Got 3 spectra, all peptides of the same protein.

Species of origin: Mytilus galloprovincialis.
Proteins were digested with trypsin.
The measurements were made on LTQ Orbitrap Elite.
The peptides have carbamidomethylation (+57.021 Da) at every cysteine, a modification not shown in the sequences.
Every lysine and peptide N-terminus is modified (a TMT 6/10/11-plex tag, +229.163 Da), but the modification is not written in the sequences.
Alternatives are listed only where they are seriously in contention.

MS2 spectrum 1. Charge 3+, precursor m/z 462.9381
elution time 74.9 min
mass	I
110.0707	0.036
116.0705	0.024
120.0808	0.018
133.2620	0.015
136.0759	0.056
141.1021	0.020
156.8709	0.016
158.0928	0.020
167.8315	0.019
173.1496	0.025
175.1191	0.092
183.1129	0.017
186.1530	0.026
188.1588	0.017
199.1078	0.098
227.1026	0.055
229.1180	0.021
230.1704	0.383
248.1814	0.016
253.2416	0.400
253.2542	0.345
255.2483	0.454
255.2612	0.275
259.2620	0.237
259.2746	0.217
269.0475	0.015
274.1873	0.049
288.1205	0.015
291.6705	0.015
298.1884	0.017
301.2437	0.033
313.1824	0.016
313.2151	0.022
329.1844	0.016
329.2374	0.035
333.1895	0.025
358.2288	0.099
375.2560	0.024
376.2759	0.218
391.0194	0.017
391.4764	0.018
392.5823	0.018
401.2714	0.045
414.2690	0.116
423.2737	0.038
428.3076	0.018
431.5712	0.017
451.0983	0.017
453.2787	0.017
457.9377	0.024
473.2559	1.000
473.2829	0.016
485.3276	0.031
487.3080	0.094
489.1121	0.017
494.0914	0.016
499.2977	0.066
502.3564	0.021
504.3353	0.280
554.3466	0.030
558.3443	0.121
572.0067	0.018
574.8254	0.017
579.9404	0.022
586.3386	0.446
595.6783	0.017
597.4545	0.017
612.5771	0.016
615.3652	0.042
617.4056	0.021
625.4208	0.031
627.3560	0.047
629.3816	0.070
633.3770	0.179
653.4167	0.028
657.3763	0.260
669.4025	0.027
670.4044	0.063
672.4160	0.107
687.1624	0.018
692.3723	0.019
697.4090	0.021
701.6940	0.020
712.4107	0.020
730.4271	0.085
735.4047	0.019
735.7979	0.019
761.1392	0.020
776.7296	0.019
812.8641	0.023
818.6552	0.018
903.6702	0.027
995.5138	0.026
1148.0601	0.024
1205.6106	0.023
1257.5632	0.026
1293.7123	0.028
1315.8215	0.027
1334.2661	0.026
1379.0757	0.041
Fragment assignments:
- 376.2759: y1 +K
- 504.3353: y2 +Q
- 633.3770: y3 +E
- 730.4271: y4 +P
- 358.2288: b1 +Q
- 473.2559: b2 +D
- 586.3386: b3 +L
- 657.3763: b4 +A
- 487.3080: y2-NH3
- 615.3652: y3-H2O
- 558.3443: a3
- 629.3816: a4
- 230.1704: whole tag
Candidate: QDLAPEQK [0.99]

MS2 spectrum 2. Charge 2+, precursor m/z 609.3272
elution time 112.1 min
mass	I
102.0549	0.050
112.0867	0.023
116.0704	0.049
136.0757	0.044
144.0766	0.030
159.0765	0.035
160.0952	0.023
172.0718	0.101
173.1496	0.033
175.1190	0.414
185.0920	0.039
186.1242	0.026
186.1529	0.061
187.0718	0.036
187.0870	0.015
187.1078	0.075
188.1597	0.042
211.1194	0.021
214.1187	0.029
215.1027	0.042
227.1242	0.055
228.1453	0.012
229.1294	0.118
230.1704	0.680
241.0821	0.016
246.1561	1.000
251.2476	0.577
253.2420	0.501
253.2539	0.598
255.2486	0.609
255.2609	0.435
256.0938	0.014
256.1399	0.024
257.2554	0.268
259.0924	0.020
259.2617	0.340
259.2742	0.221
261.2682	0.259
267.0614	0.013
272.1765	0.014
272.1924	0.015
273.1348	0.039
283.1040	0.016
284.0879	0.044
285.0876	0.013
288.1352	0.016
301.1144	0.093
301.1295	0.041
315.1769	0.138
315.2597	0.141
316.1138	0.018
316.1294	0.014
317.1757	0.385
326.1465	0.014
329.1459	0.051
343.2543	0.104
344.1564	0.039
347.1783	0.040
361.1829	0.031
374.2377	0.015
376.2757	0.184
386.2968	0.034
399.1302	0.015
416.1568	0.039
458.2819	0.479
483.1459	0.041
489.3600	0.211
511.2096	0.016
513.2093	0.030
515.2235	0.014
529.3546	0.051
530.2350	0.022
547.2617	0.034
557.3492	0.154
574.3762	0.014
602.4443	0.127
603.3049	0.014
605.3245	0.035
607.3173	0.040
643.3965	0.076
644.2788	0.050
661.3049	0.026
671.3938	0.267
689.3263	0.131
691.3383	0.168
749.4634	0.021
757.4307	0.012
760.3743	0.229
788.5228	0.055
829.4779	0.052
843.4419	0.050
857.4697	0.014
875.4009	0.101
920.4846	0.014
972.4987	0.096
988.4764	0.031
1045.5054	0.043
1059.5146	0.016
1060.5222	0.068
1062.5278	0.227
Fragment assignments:
- 175.1190: y1 +R
- 246.1561: y2 +A
- 361.1829: y3 +D
- 547.2617: y4 +W
- 661.3049: y5 +N
- 760.3743: y6 +V
- 875.4009: y7 +D
- 343.2543: b1 +I
- 458.2819: b2 +D
- 557.3492: b3 +V
- 671.3938: b4 +N
- 857.4697: b5 +W
- 972.4987: b6 +D
- 228.1453: y2-H2O
- 229.1294: y2-NH3
- 344.1564: y3-NH3
- 530.2350: y4-NH3
- 644.2788: y5-NH3
- 315.2597: a1
- 529.3546: a3
- 643.3965: a4
- 829.4779: a5
- 329.1459: int(DVN)
- 416.1568: int(NWD)
- 515.2235: int(DVNW)
- 112.0867: imm(R-NH3)
- 230.1704: whole tag
Candidate: IDVNWDAR [0.99]

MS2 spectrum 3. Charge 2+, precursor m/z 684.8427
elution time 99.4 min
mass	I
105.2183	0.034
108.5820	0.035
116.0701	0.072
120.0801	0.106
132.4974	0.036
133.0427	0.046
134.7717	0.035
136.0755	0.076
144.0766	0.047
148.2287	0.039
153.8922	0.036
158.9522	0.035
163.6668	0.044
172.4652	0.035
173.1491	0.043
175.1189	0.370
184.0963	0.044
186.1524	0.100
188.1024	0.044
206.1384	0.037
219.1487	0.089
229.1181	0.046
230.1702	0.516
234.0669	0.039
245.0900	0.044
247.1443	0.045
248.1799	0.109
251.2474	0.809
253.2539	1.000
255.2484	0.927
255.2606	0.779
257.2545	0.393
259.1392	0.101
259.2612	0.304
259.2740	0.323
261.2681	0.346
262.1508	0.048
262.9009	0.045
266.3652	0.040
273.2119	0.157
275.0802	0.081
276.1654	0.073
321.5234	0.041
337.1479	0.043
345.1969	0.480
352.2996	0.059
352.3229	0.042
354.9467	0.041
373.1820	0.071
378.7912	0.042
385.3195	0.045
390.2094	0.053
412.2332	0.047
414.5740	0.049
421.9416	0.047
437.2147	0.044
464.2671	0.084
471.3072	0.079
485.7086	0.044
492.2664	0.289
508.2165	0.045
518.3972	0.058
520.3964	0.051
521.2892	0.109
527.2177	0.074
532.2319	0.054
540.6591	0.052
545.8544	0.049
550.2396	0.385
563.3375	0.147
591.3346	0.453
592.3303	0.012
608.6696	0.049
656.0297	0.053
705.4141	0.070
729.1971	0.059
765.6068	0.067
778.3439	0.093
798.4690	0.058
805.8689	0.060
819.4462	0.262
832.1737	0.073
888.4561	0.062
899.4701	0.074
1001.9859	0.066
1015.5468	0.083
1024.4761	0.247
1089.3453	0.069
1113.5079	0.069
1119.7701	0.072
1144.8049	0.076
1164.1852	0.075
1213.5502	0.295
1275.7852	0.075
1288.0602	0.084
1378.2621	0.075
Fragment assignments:
- 175.1189: y1 +R
- 276.1654: y2 +T
- 390.2094: y3 +N
- 550.2396: y4 +C
- 778.3439: y6 +ID
- 1024.4761: y8 +FV
- 345.1969: b1 +D
- 492.2664: b2 +F
- 591.3346: b3 +V
- 819.4462: b5 +ID
- 259.1392: y2-NH3
- 373.1820: y3-NH3
- 532.2319: y4-H2O
- 464.2671: a2
- 563.3375: a3
- 120.0801: imm(F)
- 133.0427: imm(C(cam))
- 230.1702: whole tag
Candidate: DFVIDCNTR [0.99]

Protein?
Vitellogenin domain-containing protein (MGAL_10B068583, A0A8B6DJL7).